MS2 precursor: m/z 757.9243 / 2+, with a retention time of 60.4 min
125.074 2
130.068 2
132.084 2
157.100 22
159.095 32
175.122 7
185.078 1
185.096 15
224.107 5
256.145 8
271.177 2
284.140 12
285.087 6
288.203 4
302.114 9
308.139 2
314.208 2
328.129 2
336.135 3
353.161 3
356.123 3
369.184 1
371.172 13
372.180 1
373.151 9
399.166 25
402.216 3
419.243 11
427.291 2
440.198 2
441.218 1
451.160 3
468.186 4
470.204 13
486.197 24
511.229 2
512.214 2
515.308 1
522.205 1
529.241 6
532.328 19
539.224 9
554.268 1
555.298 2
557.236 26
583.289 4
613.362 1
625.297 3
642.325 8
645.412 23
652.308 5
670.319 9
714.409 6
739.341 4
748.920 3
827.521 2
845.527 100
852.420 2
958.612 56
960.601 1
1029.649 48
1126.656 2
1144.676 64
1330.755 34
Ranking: {"SPWDAISLIIMLR": "confident"}
Molecular formula: C70H115N17O18S
Error: +0.9 ppm
Explained intensity: 82%
Backbone bonds with an ion: 10 of 12
Protein's organism: Homo sapiens
Assigned peaks: y2 = 288.203 | y3 = 419.243 | y4 = 532.328 | y5 = 645.412 | y7 = 845.527 | y8 = 958.612 | y9 = 1029.649 | y10 = 1144.676 | y11 = 1330.755 | y12(2+) = 714.409 | b3 = 371.172 | b4 = 486.197 | b5 = 557.236 | b6 = 670.319 | y2-NH3 = 271.177 | y3-NH3 = 402.216 | y7-H2O = 827.521 | y10-H2O = 1126.656 | b3-H2O = 353.161 | b4-H2O = 468.186 | b5-H2O = 539.224 | b6-H2O = 652.308 | b7-H2O = 739.341 | b8-H2O = 852.420 | a5 = 529.241 | a6 = 642.325 | p-H2O(2+) = 748.920 | int PW-CO = 256.145 | int PW = 284.140 | int WD = 302.114 | int ISL = 314.208 | int WDA = 373.151 | int PWD = 399.166 | int ISLI = 427.291 | int PWDA = 470.204 | int PWDAI = 583.289

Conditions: Taxon: Homo sapiens. Cleavage enzyme: trypsin. Ions fragmented via HCD.